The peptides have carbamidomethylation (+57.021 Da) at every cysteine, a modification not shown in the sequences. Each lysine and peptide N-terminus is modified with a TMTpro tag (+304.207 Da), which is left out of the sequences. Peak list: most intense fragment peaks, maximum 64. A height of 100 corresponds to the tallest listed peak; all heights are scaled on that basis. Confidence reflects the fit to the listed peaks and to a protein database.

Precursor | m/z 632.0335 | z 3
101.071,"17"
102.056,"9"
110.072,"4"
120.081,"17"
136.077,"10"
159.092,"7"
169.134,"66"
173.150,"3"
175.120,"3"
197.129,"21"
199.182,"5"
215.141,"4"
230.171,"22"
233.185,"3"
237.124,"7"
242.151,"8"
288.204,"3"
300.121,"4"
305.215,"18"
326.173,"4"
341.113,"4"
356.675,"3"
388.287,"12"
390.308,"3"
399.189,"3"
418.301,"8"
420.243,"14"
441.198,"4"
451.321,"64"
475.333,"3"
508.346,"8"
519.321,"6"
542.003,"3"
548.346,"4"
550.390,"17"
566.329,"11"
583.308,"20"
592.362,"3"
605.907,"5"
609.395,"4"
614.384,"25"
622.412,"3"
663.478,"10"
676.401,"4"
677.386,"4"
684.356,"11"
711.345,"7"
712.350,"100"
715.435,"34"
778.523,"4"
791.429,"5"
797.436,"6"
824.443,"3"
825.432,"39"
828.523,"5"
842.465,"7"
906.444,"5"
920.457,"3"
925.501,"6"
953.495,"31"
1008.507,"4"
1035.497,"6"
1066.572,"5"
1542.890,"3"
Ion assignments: 101.071: imm(Q), 102.056: imm(E), 136.077: imm(Y), 197.129: internal IT-H2O, 215.141: internal IT, 242.151: internal LQ, 305.215: intact tag, 420.243: b1, 451.321: y1, 583.308: b2, 614.384: y2, 684.356: a3, 712.350: b3, 715.435: y3, 797.436: a4, 825.432: b4, 828.523: y4, 925.501: a5, 953.495: b5, 1066.572: b6
Proposed sequence: DYELQLITYK (99%)
Monoisotopic mass: 1893.0745 Da
Share of listed intensity explained: 59%
Cleavages seen: 9 of 9
Source protein: Plectin (Plec, Q9QXS1)
Neutral mass: 1893.079 Da
Order taken from the database: none

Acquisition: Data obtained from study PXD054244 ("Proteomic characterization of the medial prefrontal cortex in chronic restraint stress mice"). The sample under study is from Mus musculus. The sample: material: medial prefrontal cortex. The protease here was trypsin. The measurements were made on Orbitrap Fusion Lumos.